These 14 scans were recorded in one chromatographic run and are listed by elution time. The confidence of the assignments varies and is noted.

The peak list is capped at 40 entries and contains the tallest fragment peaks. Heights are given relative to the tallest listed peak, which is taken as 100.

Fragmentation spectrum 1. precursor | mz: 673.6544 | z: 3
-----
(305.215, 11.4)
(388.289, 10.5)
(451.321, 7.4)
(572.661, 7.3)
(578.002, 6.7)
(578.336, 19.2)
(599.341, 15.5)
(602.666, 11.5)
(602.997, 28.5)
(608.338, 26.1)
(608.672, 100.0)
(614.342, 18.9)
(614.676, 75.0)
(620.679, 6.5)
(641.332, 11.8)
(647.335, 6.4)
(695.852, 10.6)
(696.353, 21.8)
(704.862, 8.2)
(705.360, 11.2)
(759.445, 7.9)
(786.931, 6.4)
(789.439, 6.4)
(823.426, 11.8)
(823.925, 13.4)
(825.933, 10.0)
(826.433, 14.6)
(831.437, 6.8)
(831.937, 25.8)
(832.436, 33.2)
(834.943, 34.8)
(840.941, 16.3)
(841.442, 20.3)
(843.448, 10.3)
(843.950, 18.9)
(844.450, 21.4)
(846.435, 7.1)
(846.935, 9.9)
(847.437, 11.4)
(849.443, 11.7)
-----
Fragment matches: y1 at 451.321, y8-H3PO4^2 at 647.335, b4-H3PO4 at 759.445, intact tag at 305.215
First choice: [TMTpro]-RS[Phospho]QTC[Carbamidomethyl]S[Phospho]NNRK[TMTpro], probability 0.65; [TMTpro]-RSQT[Phospho]C[Carbamidomethyl]S[Phospho]NNRK[TMTpro], probability 0.20
The doubt is over which residue is modified.
Source protein: Guanylate cyclase alpha (GCalpha, Q8IHY1)

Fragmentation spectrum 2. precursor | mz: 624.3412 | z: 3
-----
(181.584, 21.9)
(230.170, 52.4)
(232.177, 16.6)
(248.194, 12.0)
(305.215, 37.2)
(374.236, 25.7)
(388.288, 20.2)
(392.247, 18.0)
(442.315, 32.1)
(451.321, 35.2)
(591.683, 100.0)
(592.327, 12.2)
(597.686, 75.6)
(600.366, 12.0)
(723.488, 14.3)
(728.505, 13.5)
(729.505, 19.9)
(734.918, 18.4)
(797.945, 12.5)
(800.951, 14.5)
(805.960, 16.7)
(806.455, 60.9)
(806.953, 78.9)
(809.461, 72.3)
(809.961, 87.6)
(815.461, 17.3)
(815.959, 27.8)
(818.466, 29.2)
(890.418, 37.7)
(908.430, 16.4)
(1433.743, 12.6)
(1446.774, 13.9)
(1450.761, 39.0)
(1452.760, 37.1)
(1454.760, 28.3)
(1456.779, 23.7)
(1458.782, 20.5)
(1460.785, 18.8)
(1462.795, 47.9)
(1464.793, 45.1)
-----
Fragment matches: y1 at 451.321, y2^2 at 442.315, b1 at 392.247, b3 at 592.327, b6-H3PO4 at 890.418, precursor-H3PO4^3 at 591.683, intact tag at 305.215
First choice: [TMTpro]-SAES[Phospho]NDK[TMTpro]K[TMTpro], probability 0.98
Elemental formula: C58[13C]21H135N14[15N]6O28P
Source protein: Uncharacterized protein (PF3D7_1445700, Q8IL16)

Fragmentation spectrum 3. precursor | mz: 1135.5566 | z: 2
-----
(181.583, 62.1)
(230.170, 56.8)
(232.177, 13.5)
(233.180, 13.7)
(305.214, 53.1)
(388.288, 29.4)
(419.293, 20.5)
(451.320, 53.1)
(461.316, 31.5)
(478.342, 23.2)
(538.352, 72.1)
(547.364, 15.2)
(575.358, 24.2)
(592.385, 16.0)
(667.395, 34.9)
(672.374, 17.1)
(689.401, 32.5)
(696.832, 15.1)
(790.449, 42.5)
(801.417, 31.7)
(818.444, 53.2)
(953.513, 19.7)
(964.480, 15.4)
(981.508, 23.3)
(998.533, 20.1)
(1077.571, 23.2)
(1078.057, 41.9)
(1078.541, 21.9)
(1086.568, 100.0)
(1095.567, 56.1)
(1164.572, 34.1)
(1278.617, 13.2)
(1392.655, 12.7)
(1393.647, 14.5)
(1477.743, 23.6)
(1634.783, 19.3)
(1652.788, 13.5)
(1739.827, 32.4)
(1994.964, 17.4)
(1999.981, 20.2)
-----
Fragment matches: y1 at 451.320, y2 at 538.352, y3 at 667.395, b1 at 461.316, b2 at 575.358, b3 at 689.401, b4 at 818.444, b5 at 981.508, b3-NH3 at 672.374, b4-NH3 at 801.417, b5-NH3 at 964.480, b7-H3PO4 at 1164.572, b8-H3PO4 at 1278.617, b9-H3PO4 at 1392.655, b9-H3PO4^2 at 696.832, b11-H3PO4 at 1634.783, a2 at 547.364, a4 at 790.449, a5 at 953.513, precursor-H3PO4^2 at 1086.568, intact tag at 305.214, b9-H3PO4 iso1 at 1393.647
First choice: [TMTpro]-RNNEYNS[Phospho]NNIESK[TMTpro], probability 0.99
Elemental formula: C79[13C]14H151N24[15N]4O35P
Source protein: carbamoyl-phosphate synthase (ammonia) (PF3D7_1308200, Q8IEN3)

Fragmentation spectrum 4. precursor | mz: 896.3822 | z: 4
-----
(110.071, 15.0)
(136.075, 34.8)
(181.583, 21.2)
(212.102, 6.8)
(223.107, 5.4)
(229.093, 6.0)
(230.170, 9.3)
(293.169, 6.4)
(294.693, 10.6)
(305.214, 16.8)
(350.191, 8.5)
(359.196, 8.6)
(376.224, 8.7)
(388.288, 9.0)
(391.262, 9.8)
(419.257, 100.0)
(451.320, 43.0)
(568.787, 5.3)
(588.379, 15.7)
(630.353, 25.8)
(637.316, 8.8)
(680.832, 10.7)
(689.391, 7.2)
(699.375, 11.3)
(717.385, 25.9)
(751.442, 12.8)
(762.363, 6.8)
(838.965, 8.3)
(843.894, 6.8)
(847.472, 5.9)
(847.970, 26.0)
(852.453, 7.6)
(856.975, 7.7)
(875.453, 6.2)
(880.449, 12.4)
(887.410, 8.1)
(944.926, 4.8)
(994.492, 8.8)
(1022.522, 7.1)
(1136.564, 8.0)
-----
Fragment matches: y1 at 451.320, y2 at 588.379, y2^2 at 294.693, y3 at 751.442, y3^2 at 376.224, b1 at 419.257, b3 at 630.353, b4 at 717.385, b5 at 880.449, b6 at 994.492, y6-H3PO4 at 1022.522, y7-H3PO4 at 1136.564, y7-H3PO4^2 at 568.787, y8-H3PO4^2 at 637.316, y9-H3PO4^2 at 680.832, y10-H3PO4^2 at 762.363, y11-H3PO4^2 at 843.894, y12-H3PO4^2 at 887.410, b4-H2O at 699.375, a1 at 391.262, a4 at 689.391, a5 at 852.453, PN internal at 212.102, NN internal at 229.093, imm H at 110.071, imm Y at 136.075, intact tag at 305.214
First choice: [TMTpro]-NPNSYNNNNNM[Oxidation]NSYYSHNS[Phospho]SDYHK[TMTpro], probability 0.55; [TMTpro]-NPNSYNNNNNM[Oxidation]NSYYSHNSS[Phospho]DYHK[TMTpro], probability 0.30
The doubt is over which residue is modified.
Source protein: Protein DOP1 homolog PFC0245c (PFC0245c, O97239)

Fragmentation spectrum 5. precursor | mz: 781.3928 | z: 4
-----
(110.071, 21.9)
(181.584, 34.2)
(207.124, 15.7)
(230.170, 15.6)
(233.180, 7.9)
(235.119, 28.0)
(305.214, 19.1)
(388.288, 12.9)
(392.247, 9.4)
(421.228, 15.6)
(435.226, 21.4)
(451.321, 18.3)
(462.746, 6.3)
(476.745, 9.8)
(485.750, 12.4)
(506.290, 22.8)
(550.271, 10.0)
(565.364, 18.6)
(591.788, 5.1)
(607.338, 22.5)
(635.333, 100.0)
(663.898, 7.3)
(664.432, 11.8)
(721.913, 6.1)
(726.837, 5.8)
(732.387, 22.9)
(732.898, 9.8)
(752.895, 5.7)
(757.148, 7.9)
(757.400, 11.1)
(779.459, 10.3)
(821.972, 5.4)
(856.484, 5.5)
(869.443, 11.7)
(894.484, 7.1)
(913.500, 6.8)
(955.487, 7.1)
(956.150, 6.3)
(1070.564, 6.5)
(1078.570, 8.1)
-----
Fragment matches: y1 at 451.321, y2 at 565.364, y3 at 664.432, y4 at 779.459, y5 at 894.484, y6^2 at 663.898, b1 at 392.247, b2 at 506.290, b3 at 635.333, b4 at 732.387, b5 at 869.443, b5^2 at 435.226, b6^2 at 485.750, b7^2 at 550.271, y11-NH3^2 at 913.500, y14-H3PO4^2 at 1078.570, b6-H2O^2 at 476.745, b8-H3PO4^2 at 591.788, a3 at 607.338, PH-CO internal at 207.124, PH internal at 235.119, imm H at 110.071, intact tag at 305.214
First choice: [TMTpro]-SNEPHTET[Phospho]NSSIDK[TMTpro]DDVNK[TMTpro], probability 0.65; [TMTpro]-SNEPHTETNS[Phospho]SIDK[TMTpro]DDVNK[TMTpro], probability 0.15; [TMTpro]-SNEPHTETNSS[Phospho]IDK[TMTpro]DDVNK[TMTpro], probability 0.15; [TMTpro]-SNEPHT[Phospho]ETNSSIDK[TMTpro]DDVNK[TMTpro], probability 0.05
The doubt is over which residue is modified.
Source protein: Multidrug resistance protein 2 (PF3D7_1447900, Q8IKZ6)

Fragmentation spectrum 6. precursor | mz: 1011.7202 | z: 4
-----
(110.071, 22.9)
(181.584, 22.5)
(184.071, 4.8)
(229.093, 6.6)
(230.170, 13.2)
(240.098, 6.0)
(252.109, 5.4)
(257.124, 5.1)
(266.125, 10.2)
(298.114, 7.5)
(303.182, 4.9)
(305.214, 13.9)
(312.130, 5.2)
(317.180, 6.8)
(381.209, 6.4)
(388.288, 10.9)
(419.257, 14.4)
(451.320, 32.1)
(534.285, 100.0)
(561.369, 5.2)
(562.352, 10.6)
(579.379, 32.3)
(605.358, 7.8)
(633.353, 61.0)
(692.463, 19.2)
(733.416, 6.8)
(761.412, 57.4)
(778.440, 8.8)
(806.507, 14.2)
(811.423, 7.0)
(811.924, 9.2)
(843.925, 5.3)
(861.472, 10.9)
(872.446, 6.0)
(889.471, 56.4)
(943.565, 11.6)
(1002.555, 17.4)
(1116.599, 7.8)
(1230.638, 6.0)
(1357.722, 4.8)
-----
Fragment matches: y1 at 451.320, y2 at 579.379, y3 at 692.463, y4 at 806.507, y5 at 943.565, b1 at 419.257, b2 at 534.285, b3 at 633.353, b4 at 761.412, b5 at 889.471, b6 at 1002.555, b7 at 1116.599, b8 at 1230.638, y2-H2O at 561.369, y2-NH3 at 562.352, b5-NH3 at 872.446, a3 at 605.358, a4 at 733.416, a5 at 861.472, NN internal at 229.093, HN internal at 252.109, QQ internal at 257.124, HQ internal at 266.125, imm H at 110.071, intact tag at 305.214
First choice: [TMTpro]-NDVQQINNS[Phospho]QNNNDNYVHQM[Oxidation]TNDHNIQK[TMTpro], probability 0.50; [TMTpro]-NDVQQINNSQNNNDNYVHQM[Oxidation]T[Phospho]NDHNIQK[TMTpro], probability 0.25; [TMTpro]-NDVQQINNSQNNNDNY[Phospho]VHQM[Oxidation]TNDHNIQK[TMTpro], probability 0.10
The doubt is over which residue is modified.
Source protein: H(+)-exporting diphosphatase (PF3D7_1235200, Q8I570)

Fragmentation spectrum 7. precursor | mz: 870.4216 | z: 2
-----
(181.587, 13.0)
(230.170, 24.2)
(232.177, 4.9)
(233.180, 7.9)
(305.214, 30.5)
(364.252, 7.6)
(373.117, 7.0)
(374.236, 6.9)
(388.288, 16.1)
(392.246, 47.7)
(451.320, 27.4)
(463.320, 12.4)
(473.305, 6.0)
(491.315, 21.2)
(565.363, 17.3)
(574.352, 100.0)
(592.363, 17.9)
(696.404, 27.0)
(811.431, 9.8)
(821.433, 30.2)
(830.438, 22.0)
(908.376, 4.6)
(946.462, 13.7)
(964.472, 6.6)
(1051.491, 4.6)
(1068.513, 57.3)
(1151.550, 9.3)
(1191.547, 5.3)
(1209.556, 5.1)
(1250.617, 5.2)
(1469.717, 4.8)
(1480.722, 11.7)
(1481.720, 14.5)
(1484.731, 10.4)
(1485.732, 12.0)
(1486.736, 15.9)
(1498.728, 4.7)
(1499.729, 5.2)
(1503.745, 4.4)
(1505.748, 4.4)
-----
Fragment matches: y1 at 451.320, y2 at 565.363, y3 at 696.404, y4 at 811.431, y6 at 1068.513, b1 at 392.246, b2 at 491.315, y6-NH3 at 1051.491, y7-H3PO4 at 1151.550, y8-H3PO4 at 1250.617, b2-H2O at 473.305, b3-H3PO4 at 574.352, b6-H3PO4 at 946.462, b8-H3PO4 at 1191.547, a1 at 364.252, a2 at 463.320, precursor-H3PO4^2 at 821.433, PC[Carbamidomethyl]D internal at 373.117, intact tag at 305.214
First choice: [TMTpro]-SVT[Phospho]PC[Carbamidomethyl]DMNK[TMTpro], probability 0.99
Elemental formula: C57[13C]14H121N14[15N]4O25PS2
Source protein: Glideosome-associated protein 45 (GAP45, Q8I5I8)

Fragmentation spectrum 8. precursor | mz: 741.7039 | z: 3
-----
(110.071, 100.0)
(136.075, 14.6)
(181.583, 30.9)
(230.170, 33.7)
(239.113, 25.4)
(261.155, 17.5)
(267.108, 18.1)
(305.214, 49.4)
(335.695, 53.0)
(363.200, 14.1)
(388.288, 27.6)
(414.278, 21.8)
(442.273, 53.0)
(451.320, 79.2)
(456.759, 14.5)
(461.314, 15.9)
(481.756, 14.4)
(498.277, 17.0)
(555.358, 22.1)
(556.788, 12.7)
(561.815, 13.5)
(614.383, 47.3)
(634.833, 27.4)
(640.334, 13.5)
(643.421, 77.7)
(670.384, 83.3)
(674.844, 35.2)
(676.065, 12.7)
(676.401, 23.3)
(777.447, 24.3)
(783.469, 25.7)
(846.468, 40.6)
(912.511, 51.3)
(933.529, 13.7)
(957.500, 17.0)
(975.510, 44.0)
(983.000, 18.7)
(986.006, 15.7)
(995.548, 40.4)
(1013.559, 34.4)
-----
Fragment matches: y1 at 451.320, y2 at 614.383, y3 at 777.447, b1 at 442.273, b2 at 555.358, b3 at 670.384, b3^2 at 335.695, b4 at 783.469, b5 at 912.511, b5^2 at 456.759, b6 at 1013.559, b8^2 at 640.334, y4-H3PO4 at 846.468, y5-H3PO4 at 975.510, y6-H3PO4^2 at 556.788, b6-H2O at 995.548, b6-H2O^2 at 498.277, b9-H3PO4^2 at 674.844, a1 at 414.278, TH internal at 239.113, HE internal at 267.108, imm H at 110.071, imm Y at 136.075, intact tag at 305.214
First choice: [TMTpro]-HLDLETHES[Phospho]YYK[TMTpro], probability 0.99
Elemental formula: C85[13C]14H150N19[15N]4O32P
Source protein: Uncharacterized protein (PF3D7_1207000, Q8I5X5)

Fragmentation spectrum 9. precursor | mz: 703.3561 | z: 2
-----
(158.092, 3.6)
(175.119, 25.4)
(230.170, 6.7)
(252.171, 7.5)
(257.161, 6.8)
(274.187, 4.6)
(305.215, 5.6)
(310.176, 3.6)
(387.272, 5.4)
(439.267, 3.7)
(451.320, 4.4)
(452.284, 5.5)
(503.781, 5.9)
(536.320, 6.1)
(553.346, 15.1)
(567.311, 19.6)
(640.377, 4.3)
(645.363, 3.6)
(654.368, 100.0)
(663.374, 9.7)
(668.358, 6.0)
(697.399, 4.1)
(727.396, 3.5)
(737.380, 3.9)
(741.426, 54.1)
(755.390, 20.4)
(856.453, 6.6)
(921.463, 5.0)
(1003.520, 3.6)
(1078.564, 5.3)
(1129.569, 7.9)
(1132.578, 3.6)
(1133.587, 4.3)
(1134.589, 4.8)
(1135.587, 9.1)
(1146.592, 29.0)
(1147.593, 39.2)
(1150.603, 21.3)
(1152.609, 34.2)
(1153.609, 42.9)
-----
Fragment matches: y1 at 175.119, y2 at 274.187, y3 at 387.272, b1 at 452.284, b2 at 567.311, b3 at 668.358, b4 at 755.390, y1-NH3 at 158.092, y2-NH3 at 257.161, y5-H3PO4 at 553.346, y6-H3PO4 at 640.377, y7-H3PO4 at 741.426, y8-H3PO4 at 856.453, b4-H2O at 737.380, b6-H3PO4 at 921.463, a4 at 727.396, precursor-H3PO4^2 at 654.368, intact tag at 305.215
First choice: [TMTpro]-FDTSPS[Phospho]IVR, probability 0.98
Elemental formula: C53[13C]7H98N13[15N]2O21P
Source protein: Serine/arginine-rich splicing factor 12 (PF3D7_0503300, Q8I468)

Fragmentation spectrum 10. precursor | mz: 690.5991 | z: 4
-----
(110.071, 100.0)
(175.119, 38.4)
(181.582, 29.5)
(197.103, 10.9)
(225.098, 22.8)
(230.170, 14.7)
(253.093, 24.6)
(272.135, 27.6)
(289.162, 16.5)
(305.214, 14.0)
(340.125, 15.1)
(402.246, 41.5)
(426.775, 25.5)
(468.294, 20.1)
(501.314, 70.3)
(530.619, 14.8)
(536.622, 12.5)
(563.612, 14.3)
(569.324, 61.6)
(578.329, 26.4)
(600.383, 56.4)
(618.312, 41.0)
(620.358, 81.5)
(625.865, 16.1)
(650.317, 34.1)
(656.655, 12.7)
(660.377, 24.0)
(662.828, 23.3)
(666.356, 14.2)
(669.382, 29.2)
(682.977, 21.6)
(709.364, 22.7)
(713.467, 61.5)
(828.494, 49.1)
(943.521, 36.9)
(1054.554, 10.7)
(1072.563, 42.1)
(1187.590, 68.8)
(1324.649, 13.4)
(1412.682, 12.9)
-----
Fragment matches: y1 at 175.119, y2 at 289.162, y3 at 402.246, y4 at 501.314, y5 at 600.383, y6 at 713.467, y7 at 828.494, y8 at 943.521, y9 at 1072.563, y10 at 1187.590, y11 at 1324.649, y11^2 at 662.828, b2^2 at 426.775, b5^2 at 618.312, b12^3 at 682.977, y2-NH3 at 272.135, y9-H2O at 1054.554, b3-H3PO4^2 at 468.294, b5-H3PO4^2 at 569.324, b6-H3PO4^2 at 625.865, b7-H3PO4^2 at 669.382, b7-H2O^2 at 709.364, SH-CO internal at 197.103, SH internal at 225.098, HD internal at 253.093, SHD internal at 340.125, imm H at 110.071, intact tag at 305.214
First choice: [TMTpro]-K[TMTpro]DT[Phospho]SDISHDEDDLVVINR, probability 0.90; [TMTpro]-K[TMTpro]DTS[Phospho]DISHDEDDLVVINR, probability 0.10
The doubt is over which residue is modified.
Elemental formula: C101[13C]14H190N27[15N]4O44P
Source protein: t-SNARE coiled-coil homology domain-containing protein (PF3D7_1407200, Q8IM22)

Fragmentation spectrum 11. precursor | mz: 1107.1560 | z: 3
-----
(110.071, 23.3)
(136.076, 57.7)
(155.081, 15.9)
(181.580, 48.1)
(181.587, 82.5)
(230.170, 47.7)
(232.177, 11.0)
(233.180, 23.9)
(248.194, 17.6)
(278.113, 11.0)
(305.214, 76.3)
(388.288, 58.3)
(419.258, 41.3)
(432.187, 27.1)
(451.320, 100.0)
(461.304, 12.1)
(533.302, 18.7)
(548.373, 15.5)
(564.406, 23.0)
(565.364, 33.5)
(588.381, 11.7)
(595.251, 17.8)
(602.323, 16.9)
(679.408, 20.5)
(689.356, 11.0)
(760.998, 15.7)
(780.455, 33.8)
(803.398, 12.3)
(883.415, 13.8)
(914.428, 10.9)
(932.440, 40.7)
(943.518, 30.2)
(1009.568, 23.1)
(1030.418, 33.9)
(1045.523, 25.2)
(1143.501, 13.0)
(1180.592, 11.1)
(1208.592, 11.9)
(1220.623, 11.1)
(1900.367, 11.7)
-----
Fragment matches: y1 at 451.320, y2 at 565.364, y3 at 679.408, y4 at 780.455, y5 at 943.518, y7 at 1220.623, b1 at 419.258, b2 at 533.302, b6 at 1030.418, b7 at 1143.501, b3-H3PO4 at 602.323, b4-H3PO4 at 689.356, b5-H3PO4 at 803.398, b6-H3PO4 at 932.440, b7-H3PO4 at 1045.523, b8-H3PO4 at 1208.592, PG internal at 155.081, YN internal at 278.113, NPGY internal at 432.187, PGYNY internal at 595.251, imm Y at 136.076, intact tag at 305.214
First choice: [TMTpro]-NNS[Phospho]SNEIYSDC[Carbamidomethyl]NPGYNYYTNNK[TMTpro], probability 0.75; [TMTpro]-NNSS[Phospho]NEIYSDC[Carbamidomethyl]NPGYNYYTNNK[TMTpro], probability 0.25
The doubt is over which residue is modified.
Source protein: Alpha/beta hydrolase, putative (PF3D7_0403800, Q8I1Z1)

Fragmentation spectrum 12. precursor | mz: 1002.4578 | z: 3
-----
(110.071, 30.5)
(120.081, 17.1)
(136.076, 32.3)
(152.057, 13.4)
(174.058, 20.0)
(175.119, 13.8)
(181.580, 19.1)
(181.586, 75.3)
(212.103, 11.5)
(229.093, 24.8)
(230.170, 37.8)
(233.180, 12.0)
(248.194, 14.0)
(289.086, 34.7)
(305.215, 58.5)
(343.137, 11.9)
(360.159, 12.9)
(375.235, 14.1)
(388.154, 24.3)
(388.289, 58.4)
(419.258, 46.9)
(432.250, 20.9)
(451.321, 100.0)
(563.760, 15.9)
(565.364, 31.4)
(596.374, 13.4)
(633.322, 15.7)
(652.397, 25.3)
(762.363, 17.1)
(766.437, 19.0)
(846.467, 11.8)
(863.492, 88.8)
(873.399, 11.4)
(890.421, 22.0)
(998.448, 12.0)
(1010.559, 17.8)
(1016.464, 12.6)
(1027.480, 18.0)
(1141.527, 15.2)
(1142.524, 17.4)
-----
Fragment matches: y1 at 451.321, y2 at 565.364, y3 at 652.397, y4 at 766.437, y5 at 863.492, y5^2 at 432.250, y6 at 1010.559, b1 at 419.258, y5-NH3 at 846.467, NNN internal at 343.137, imm F at 120.081, intact tag at 305.215
First choice: [TMTpro]-NTS[Phospho]NDS[Phospho]EQINNNLSFPNSNK[TMTpro], probability 0.30; [TMTpro]-NTSNDS[Phospho]EQINNNLS[Phospho]FPNSNK[TMTpro], probability 0.25; [TMTpro]-NTS[Phospho]NDSEQINNNLS[Phospho]FPNSNK[TMTpro], probability 0.15; [TMTpro]-NT[Phospho]SNDS[Phospho]EQINNNLSFPNSNK[TMTpro], probability 0.10
The doubt is over which residue is modified.

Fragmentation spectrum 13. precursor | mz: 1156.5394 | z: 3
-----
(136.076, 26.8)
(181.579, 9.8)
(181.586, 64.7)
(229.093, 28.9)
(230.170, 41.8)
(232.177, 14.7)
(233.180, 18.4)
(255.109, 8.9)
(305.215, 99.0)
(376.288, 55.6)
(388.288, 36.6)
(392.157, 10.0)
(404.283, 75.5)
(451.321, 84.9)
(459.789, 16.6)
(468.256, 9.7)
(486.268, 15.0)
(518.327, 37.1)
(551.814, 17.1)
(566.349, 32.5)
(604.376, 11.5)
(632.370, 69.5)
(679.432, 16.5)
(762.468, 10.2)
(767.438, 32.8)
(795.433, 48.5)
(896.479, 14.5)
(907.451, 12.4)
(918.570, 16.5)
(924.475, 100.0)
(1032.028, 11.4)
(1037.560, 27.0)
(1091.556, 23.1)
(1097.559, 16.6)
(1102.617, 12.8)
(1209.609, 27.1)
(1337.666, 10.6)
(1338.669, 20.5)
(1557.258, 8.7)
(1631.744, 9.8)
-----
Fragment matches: y1 at 451.321, y2 at 566.349, y3 at 679.432, b1 at 404.283, b2 at 518.327, b3 at 632.370, b4 at 795.433, b5 at 924.475, b6 at 1037.560, b8 at 1209.609, b10 at 1337.666, y4-H3PO4 at 762.468, y5-H3PO4 at 918.570, y5-H3PO4^2 at 459.789, b5-NH3 at 907.451, a1 at 376.288, a3 at 604.376, a4 at 767.438, a5 at 896.479, NN internal at 229.093, NNY internal at 392.157, imm Y at 136.076, intact tag at 305.215
First choice: [TMTpro]-VNNYEIGDGAINNNVY[Phospho]DSDRT[Phospho]IDK[TMTpro], probability 0.50; [TMTpro]-VNNYEIGDGAINNNVYDS[Phospho]DRT[Phospho]IDK[TMTpro], probability 0.50
The doubt is over which residue is modified.
Source protein: VPS13 domain-containing protein, putative (PF3D7_1346400, C0H5H6)

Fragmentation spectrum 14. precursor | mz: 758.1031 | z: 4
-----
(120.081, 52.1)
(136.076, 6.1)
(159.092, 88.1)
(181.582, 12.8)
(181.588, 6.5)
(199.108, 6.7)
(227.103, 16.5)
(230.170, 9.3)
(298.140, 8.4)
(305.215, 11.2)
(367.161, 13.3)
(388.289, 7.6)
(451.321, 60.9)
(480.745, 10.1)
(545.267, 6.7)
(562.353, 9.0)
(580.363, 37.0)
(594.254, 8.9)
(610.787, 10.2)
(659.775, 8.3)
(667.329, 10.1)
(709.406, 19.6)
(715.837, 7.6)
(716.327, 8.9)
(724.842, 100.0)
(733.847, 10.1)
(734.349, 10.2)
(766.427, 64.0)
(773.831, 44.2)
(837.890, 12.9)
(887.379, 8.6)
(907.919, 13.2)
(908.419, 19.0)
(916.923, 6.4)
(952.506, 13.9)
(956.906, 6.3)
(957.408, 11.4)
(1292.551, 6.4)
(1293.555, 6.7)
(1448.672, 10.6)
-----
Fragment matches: y1 at 451.321, y2 at 580.363, y3 at 709.406, y4 at 766.427, y5 at 952.506, b7^2 at 594.254, b8^2 at 659.775, b10^2 at 773.831, y2-H2O at 562.353, b6-H3PO4^2 at 480.745, b7-H3PO4^2 at 545.267, b8-H3PO4^2 at 610.787, b9-H3PO4^2 at 667.329, b10-H3PO4 at 1448.672, b10-H3PO4^2 at 724.842, b12-H3PO4^2 at 837.890, b14-H3PO4^2 at 916.923, b14-H2O^2 at 956.906, b14-NH3^2 at 957.408, PE-CO internal at 199.108, PE internal at 227.103, PEA internal at 298.140, imm F at 120.081, imm W at 159.092, intact tag at 305.215
First choice: [TMTpro]-S[Phospho]NSRNDEMLDPEASFWGEEK[TMTpro], probability 0.60; [TMTpro]-SNS[Phospho]RNDEMLDPEASFWGEEK[TMTpro], probability 0.40
The doubt is over which residue is modified.
Source protein: Apical membrane antigen 1 (PF3D7_1133400, Q7KQK5)

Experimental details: Taxonomy: Plasmodium falciparum 3D7. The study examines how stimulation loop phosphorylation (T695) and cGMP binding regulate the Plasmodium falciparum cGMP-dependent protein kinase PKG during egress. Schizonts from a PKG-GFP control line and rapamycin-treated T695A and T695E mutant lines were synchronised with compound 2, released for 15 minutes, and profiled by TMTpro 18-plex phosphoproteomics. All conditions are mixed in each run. Experimental condition: strain: 3D7; material: schizonts; treatment: compound 2 for 2 h then washout for 15 min; extract: phosphopeptides (SMOAC TiO2 and Fe-NTA), high pH reversed-phase fraction; tmt mix: PKG-GFP control, pkg T695A and pkg T695E lines (rapamycin treated), 3 biological x 2 technical replicates; fraction: 4. The digesting enzyme was trypsin. MS instrument: Orbitrap Eclipse | fragmentation: HCD.